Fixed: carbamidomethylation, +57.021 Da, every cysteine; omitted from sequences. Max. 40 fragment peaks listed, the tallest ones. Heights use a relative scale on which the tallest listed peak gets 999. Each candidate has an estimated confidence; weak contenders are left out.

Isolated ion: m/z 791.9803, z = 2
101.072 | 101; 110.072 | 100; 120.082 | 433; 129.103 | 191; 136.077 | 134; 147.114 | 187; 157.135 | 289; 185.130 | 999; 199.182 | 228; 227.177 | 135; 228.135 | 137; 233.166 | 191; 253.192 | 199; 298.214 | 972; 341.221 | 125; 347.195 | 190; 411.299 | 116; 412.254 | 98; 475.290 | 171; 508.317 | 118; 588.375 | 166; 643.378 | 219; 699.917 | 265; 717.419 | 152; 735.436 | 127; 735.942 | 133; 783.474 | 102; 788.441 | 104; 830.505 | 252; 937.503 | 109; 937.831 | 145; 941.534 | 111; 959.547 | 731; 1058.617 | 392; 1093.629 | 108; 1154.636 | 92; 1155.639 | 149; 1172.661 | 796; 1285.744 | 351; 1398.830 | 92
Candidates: {"IALLNVELELKAEK": "99%"}
Monoisotopic mass: 1581.9342 Da; Explained intensity: 81%; Bond coverage: 12 of 13; Source protein: T-complex protein 1 subunit eta (CCT7, Q99832); Protein positions: 237-250; Taxon: Homo sapiens; Neutral mass: 1581.946 Da
Peak labels:
185.130  b2
298.214  b3
1172.661  y10
959.547  y8
1058.617  y9
1285.744  y11
157.135  a2
699.917  y12++
830.505  y7
199.182  int(LL-CO)
643.378  y11++
129.103  y1-H2O
347.195  y3
147.114  y1
475.290  y4
588.375  y5
717.419  y6
1155.639  y10-NH3
228.135  int(LN)
227.177  int(LL)
735.942  y13++ isotope
735.436  y13++
341.221  int(LLN)
508.317  b5-NH3
411.299  b4
941.534  y8-H2O
783.474  parent-NH3++
1398.830  y12

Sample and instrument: In terms of species, the sample is from Homo sapiens. Conditions of this sample: extract: whole proteome; method: triplex SILAC (light/medium/heavy), basic reversed-phase fractionation, Q Exactive; silac mix: light DMSO, medium lenalidomide 1 uM, heavy lenalidomide 10 uM; fraction: 18. Digestion: trypsin. These are HCD spectra.